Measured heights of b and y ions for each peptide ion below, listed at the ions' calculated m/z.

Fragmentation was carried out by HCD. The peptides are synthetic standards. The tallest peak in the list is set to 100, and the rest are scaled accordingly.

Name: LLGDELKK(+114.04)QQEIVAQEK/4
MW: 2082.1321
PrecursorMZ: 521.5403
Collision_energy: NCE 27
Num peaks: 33
147.113 4 y1
227.175 33 b2
276.155 7 y2
284.197 1 b3
287.663 6 y5²⁺
344.205 3 y6²⁺
399.224 3 b4
404.214 6 y3
466.253 3 b11³⁺
472.756 3 y8²⁺
475.251 48 y4
503.947 2 b12³⁺
519.298 2 y12³⁺
528.266 9 b5
562.312 4 y13³⁺
574.320 100 y5
600.655 11 y14³⁺
619.662 92 y15³⁺
641.350 2 b6
646.349 2 b16³⁺
657.357 64 y16³⁺
657.854 6 y10²⁺
687.404 54 y6
698.875 19 b11²⁺
721.902 17 y11²⁺
755.417 3 b12²⁺
778.444 15 y12²⁺
816.446 26 y7
842.965 9 y13²⁺
900.479 7 y14²⁺
928.989 10 y15²⁺
944.505 10 y8
1072.563 2 y9

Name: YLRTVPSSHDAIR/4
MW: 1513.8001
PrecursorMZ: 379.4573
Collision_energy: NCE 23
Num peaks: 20
175.119 4 y1
267.655 5 b4²⁺
277.155 2 b2
288.203 2 y2
294.819 34 y8³⁺
306.167 8 y5²⁺
317.190 3 b5²⁺
349.683 9 y6²⁺
359.240 6 y3
393.199 19 y7²⁺
413.558 11 y11³⁺
433.256 2 b3
441.725 100 y8²⁺
451.253 28 y12³⁺
474.267 10 y4
534.303 14 b4
611.326 4 y5
633.372 9 b5
698.358 6 y6
785.390 7 y7

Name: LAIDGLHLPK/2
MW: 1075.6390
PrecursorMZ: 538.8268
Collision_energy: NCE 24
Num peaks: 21
147.113 6 y1
185.128 59 b2
244.166 42 y2
298.213 9 b3
332.711 2 y6²⁺
357.250 13 y3
390.224 3 y7²⁺
413.239 11 b4
446.766 100 y8²⁺
470.261 4 b5
482.285 52 y9²⁺
494.309 9 y4
583.345 2 b6
607.393 3 y5
664.414 25 y6
720.404 14 b7
779.441 53 y7
833.488 24 b8
892.525 54 y8
930.541 2 b9
963.562 13 y9

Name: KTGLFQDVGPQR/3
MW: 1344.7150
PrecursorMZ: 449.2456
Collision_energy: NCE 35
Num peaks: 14
175.119 16 y1
200.619 11 y3²⁺
229.130 7 y4²⁺
230.150 3 b2
278.664 1 y5²⁺
303.178 8 y2
400.230 23 y3
457.252 100 y4
547.324 15 b5
556.320 22 y5
671.347 20 y6
675.382 4 b6
790.409 28 b7
799.406 1 y7

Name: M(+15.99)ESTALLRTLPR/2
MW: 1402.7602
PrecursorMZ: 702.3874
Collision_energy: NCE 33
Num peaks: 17
175.119 35 y1
272.172 100 y2
277.085 13 b2
364.117 3 b3
385.256 10 y3
434.790 3 y7²⁺
470.309 8 y8²⁺
486.303 15 y4
510.263 3 b9²⁺
520.832 5 y9²⁺
564.348 83 y10²⁺
615.332 2 b11²⁺
628.870 14 y11²⁺
755.489 3 y6
918.471 3 b8
1127.690 3 y10
1229.656 3 b11

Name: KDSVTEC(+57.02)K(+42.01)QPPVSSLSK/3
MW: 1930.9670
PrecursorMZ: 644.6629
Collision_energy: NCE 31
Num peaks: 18
147.113 5 y1
234.145 2 y2
244.129 4 b2
359.211 4 y7²⁺
407.737 36 y8²⁺
430.230 5 b4
495.732 2 b8²⁺
521.293 7 y5
531.277 4 b5
559.761 2 b9²⁺
620.361 1 y6
660.320 8 b6
717.414 19 y7
814.467 100 y8
820.351 8 b7
942.525 2 y9
990.456 8 b8
1118.515 10 b9

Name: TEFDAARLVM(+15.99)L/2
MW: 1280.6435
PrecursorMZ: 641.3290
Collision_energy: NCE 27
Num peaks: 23
132.102 2 y1
231.098 93 b2
279.137 49 y2
378.166 7 b3
378.206 5 y3
396.188 2 b7²⁺
452.730 5 b8²⁺
491.290 2 y4
493.193 6 b4
502.264 4 b9²⁺
526.284 9 y9²⁺
564.230 3 b5
575.782 14 b10²⁺
635.267 2 b6
647.391 12 y5
718.428 24 y6
789.465 28 y7
791.368 10 b7
904.492 57 y8
1003.521 56 b9
1051.560 100 y9
1150.556 4 b10
1180.603 2 y10

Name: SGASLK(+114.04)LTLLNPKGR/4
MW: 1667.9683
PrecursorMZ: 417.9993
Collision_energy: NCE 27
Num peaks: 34
145.061 30 b2
175.119 3 y1
216.098 17 b3
229.148 10 y4²⁺
232.140 5 y2
286.169 12 y5²⁺
300.187 1 y8³⁺
303.130 10 b4
329.680 4 b6²⁺
337.882 3 y9³⁺
342.711 32 y6²⁺
360.235 3 y3
399.253 46 y7²⁺
416.214 11 b5
418.594 14 y10³⁺
449.777 100 y8²⁺
456.289 15 y11³⁺
457.288 58 y4
479.952 4 b13³⁺
485.300 11 y12³⁺
506.319 92 y9²⁺
508.979 9 y13³⁺
527.986 5 y14³⁺
571.331 48 y5
627.388 20 y10²⁺
658.352 16 b6
683.930 4 y11²⁺
684.415 39 y6
727.446 4 y12²⁺
771.436 3 b7
797.499 12 y7
872.484 1 b8
898.547 8 y8
1011.631 3 y9

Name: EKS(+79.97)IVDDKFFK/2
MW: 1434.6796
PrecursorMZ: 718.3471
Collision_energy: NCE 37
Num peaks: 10
147.113 82 y1
258.145 57 b2
294.181 85 y2
441.250 68 y3
449.737 8 y7²⁺
569.345 62 y4
684.372 51 y5
799.398 79 y6
898.467 100 y7
1011.551 41 y8

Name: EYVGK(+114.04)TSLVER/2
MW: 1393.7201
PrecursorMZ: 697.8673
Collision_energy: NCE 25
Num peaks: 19
175.119 10 y1
293.113 46 b2
304.162 16 y2
346.174 3 b5²⁺
392.182 12 b3
403.230 14 y3
449.203 3 b4
473.769 7 y7²⁺
516.314 9 y4
551.814 71 y9²⁺
603.346 29 y5
633.346 9 y10²⁺
691.341 12 b5
704.394 80 y6
946.532 17 y7
992.505 3 b8
1003.553 100 y8
1091.573 7 b9
1102.621 27 y9

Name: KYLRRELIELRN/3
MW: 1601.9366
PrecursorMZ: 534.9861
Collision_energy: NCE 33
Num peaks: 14
133.061 100 y1
289.162 2 y2
359.230 9 b5²⁺
402.246 20 y3
423.751 20 b6²⁺
480.293 5 b7²⁺
521.804 5 y8²⁺
531.289 10 y4
536.835 4 b8²⁺
561.351 1 b4
601.356 47 b9²⁺
657.898 9 b10²⁺
757.457 5 y6
886.499 2 y7

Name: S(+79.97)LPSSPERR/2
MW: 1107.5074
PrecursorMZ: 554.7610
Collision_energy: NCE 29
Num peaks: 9
175.119 8 y1
322.677 3 y5²⁺
331.220 17 y2
414.720 100 y7²⁺
471.262 39 y8²⁺
557.315 5 y4
644.347 3 y5
731.379 5 y6
828.432 5 y7

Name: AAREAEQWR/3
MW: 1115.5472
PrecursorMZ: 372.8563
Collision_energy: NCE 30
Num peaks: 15
143.081 7 b2
175.119 100 y1
214.616 3 b4²⁺
250.135 4 b5²⁺
299.183 10 b3
361.198 88 y2
428.225 37 b4
487.744 22 y7²⁺
489.257 67 y3
499.262 55 b5
523.262 49 y8²⁺
618.299 13 y4
628.305 27 b6
689.337 8 y5
818.379 4 y6

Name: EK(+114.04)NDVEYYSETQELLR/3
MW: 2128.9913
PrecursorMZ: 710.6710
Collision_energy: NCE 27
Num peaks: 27
175.119 18 y1
288.203 21 y2
329.698 2 y5²⁺
372.188 6 b2
380.222 7 y6²⁺
401.287 15 y3
415.188 4 b6²⁺
488.259 2 y8²⁺
496.720 6 b7²⁺
530.330 30 y4
569.791 8 y9²⁺
578.251 3 b8²⁺
601.258 5 b4
621.767 2 b9²⁺
651.322 2 y10²⁺
658.388 32 y5
700.326 13 b5
759.436 64 y6
829.369 43 b6
888.479 37 y7
975.511 100 y8
992.432 52 b7
1138.574 29 y9
1155.495 11 b8
1242.527 2 b9
1301.637 7 y10
1371.570 3 b10